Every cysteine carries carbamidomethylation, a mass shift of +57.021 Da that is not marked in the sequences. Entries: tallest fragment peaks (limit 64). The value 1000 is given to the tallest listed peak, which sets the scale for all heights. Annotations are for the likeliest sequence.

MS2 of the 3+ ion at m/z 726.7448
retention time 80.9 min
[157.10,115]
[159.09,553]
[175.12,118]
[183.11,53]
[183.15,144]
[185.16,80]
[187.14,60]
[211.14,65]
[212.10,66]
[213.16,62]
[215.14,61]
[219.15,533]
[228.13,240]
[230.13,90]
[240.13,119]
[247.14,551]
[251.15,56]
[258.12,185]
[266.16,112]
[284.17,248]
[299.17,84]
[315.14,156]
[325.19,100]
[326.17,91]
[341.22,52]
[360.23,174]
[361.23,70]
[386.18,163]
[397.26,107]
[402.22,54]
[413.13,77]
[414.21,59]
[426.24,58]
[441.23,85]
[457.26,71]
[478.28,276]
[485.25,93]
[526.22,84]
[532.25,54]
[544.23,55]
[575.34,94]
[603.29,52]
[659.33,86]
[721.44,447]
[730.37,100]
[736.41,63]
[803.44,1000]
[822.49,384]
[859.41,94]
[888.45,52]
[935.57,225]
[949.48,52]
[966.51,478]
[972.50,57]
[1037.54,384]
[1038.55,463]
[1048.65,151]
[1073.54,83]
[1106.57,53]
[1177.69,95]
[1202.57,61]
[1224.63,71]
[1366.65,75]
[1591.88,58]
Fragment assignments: 284.17 = y2+ +HK, 397.26 = y3+ +I, 721.44 = y6+ +PNI, 361.23 = y6++, 822.49 = y7+ +T, 935.57 = y8+ +L, 1048.65 = y9+ +L, 1177.69 = y10+ +E, 1591.88 = y14+, 247.14 = b2+ +VF, 360.23 = b3+ +I, 888.45 = b8+, 266.16 = y2-H2O+, 219.15 = a2+, 299.17 = internal-VQA, 325.19 = internal-PNI, 341.22 = internal-IVQ, 426.24 = internal-LTPN, 575.34 = internal-PNIIH
Peptide: VFIVQADDLELLTPNIIHK (very high, 99%)
Modified residues: none | Chemical formula: C101H164N24O29 | Monoisotopic mass: 2177.2096 Da | Precursor error: +1.4 ppm | Explained intensity: 35% | Bond coverage: 11 of 18 | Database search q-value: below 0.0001 | Protein: Peptidase C14 caspase domain-containing protein (DPMN_178169, A0A9D4IIF4) | Protein positions: 161-179 | Measured neutral mass: 2177.213 Da | Order not fixed by the main ion series: V1-F2, V4-Q5, A6-D8, P14-I16, H18-K19
Likely also present: VGAWAYPIDVFGR [z=2] - 157.10 = b2+, 175.12 = y1+, 228.13 = b3+, 478.28 = y4+, 485.25 = b5+, 803.44 = y7+, 966.51 = y8+, 1037.54 = y9+

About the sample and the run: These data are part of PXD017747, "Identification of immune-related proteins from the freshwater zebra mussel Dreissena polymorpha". Organism(s): Dreissena polymorpha. Protein cleavage by trypsin. Spectra from Q Exactive HF.